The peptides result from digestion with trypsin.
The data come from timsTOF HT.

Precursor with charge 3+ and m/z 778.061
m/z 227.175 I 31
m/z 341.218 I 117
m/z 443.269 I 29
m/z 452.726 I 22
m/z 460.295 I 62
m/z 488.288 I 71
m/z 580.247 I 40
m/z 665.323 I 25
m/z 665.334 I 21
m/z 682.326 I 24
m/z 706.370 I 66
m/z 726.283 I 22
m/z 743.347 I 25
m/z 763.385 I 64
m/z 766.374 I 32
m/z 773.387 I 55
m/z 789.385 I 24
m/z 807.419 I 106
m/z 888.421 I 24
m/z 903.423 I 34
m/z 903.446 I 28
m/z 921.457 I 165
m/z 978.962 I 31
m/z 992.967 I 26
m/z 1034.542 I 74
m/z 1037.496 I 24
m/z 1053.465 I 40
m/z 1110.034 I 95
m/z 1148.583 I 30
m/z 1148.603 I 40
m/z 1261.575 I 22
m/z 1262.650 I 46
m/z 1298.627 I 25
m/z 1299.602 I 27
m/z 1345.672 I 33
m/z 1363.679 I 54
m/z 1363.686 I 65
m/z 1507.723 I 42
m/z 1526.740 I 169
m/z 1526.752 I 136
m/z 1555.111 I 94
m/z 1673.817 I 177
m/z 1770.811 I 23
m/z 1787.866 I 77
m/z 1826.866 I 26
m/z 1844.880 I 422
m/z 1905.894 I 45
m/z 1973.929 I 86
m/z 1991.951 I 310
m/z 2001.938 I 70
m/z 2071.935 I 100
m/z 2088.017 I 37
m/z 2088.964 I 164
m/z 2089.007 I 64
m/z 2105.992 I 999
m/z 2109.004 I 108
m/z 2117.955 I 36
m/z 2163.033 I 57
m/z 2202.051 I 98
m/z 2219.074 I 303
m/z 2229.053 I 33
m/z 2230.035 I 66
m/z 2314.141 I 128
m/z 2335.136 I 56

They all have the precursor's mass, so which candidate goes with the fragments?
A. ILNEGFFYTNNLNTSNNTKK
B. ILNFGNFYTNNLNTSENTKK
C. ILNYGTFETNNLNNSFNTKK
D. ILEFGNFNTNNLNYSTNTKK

It's B: ILNFGNFYTNNLNTSENTKK. b and y ion matches: 7 for A, 19 for B, 6 for C and 4 for D.

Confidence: 0.99
Peak annotations: 227.18 b2; 341.22 b3; 452.73 y8-NH3²⁺; 460.30 a4; 488.29 b4; 706.37 y6; 789.39 b7-NH3; 807.42 y7; 903.45 y8-H2O; 921.46 y8; 1034.54 y9; 1110.03 y19²⁺; 1148.58 y10; 1262.65 y11; 1298.63 b11; 1345.67 y12-H2O; 1363.68 y12; 1507.72 b13-H2O; 1526.74 y13; 1673.82 y14; 1770.81 y15-NH3; 1787.87 y15; 1826.87 y16-H2O; 1844.88 y16; 1973.93 y17-H2O; 1991.95 y17; 2088.96 y18-NH3; 2105.99 y18; 2202.05 y19-NH3; 2219.07 y19